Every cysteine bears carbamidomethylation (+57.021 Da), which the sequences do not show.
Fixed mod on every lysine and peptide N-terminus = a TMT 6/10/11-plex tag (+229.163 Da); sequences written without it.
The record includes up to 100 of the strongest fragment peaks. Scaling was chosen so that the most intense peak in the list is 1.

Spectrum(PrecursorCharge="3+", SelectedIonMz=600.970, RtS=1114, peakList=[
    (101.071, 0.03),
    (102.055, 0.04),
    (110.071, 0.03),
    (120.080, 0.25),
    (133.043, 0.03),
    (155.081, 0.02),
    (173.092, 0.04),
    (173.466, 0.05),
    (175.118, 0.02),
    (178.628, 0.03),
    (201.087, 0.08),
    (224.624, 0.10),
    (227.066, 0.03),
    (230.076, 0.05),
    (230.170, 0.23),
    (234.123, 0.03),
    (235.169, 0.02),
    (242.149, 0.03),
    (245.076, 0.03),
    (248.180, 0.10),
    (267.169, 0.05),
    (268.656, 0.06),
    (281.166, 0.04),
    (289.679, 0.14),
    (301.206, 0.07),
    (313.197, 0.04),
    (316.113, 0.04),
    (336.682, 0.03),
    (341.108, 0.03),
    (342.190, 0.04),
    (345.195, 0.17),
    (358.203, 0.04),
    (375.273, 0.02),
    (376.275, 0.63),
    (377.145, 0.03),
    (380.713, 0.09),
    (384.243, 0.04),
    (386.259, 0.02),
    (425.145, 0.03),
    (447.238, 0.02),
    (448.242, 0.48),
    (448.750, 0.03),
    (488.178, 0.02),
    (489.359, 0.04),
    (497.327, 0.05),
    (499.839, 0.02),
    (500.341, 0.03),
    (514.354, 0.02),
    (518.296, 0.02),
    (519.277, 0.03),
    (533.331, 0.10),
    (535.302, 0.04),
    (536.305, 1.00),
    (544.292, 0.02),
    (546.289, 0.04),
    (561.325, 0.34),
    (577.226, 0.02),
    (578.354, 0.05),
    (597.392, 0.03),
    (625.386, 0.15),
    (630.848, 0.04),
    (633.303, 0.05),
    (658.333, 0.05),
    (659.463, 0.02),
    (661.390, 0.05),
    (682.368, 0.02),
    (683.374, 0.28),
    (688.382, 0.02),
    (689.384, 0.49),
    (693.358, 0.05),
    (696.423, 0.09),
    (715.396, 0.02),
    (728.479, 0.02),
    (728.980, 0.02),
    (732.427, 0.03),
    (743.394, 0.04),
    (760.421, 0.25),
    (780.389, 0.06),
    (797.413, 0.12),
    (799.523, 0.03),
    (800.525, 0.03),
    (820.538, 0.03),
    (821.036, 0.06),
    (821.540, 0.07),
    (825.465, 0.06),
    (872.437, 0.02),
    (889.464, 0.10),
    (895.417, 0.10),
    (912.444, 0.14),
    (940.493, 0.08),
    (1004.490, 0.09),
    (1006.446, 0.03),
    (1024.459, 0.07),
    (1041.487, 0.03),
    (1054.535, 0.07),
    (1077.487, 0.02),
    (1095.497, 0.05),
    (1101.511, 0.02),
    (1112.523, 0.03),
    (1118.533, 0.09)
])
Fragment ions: 101.071 -> immonium Q | 102.055 -> immonium E | 120.080 -> immonium F | 133.043 -> immonium C(cam) | 173.092 -> int AE-CO | 201.087 -> int AE | 227.066 -> int ED-H2O | 230.076 -> int DN | 230.170 -> cleaved tag | 242.149 -> int LQ | 245.076 -> int ED | 268.656 -> y2(2+) | 301.206 -> b1 | 316.113 -> int AED | 342.190 -> y3(2+) | 376.275 -> y1 | 377.145 -> int DNF | 384.243 -> b2-CH4SO | 448.242 -> b2 | 497.327 -> b3-CH4SO | 518.296 -> y2-H2O | 519.277 -> y2-NH3 | 533.331 -> a3 | 536.305 -> y2 | 561.325 -> b3 | 625.386 -> b4-CH4SO | 661.390 -> a4 | 683.374 -> y3 | 689.384 -> b4 | 696.423 -> b5-CH4SO | 732.427 -> a5 | 743.394 -> b5-NH3 | 760.421 -> b5 | 780.389 -> y4-NH3 | 797.413 -> y4 | 825.465 -> b6-CH4SO | 872.437 -> b6-NH3 | 889.464 -> b6 | 895.417 -> y5-NH3 | 912.444 -> y5 | 940.493 -> b7-CH4SO | 1004.490 -> b7 | 1024.459 -> y6-NH3 | 1041.487 -> y6 | 1054.535 -> b8-CH4SO | 1095.497 -> y7-NH3 | 1101.511 -> b8-NH3 | 1112.523 -> y7 | 1118.533 -> b8
Sequences that fit:
1) AM[+15.9949]LQAEDNFCK (prob. 0.99)
Theoretical neutral mass: 1799.8952 Da; Protein: Dipeptidyl peptidase 3 (CTHT_0009590, G0S0D1); Species: Chaetomium thermophilum; Neutral mass: 1799.888 Da; Residues whose order the peaks leave open: none

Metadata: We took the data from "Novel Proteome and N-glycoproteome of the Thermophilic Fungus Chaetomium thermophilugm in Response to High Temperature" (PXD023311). The sample derives from Thermochaetoides thermophila. Experimental condition: strain: CGMCC 3.17990; material: mycelium; medium: CCM medium; time: 3 days growth; temperature: 30, 50 and 55 °C mixed in one TMT set; fraction: 17. The digesting enzyme was trypsin. The fragmentation method was HCD, and the measurements were made on Q Exactive Plus.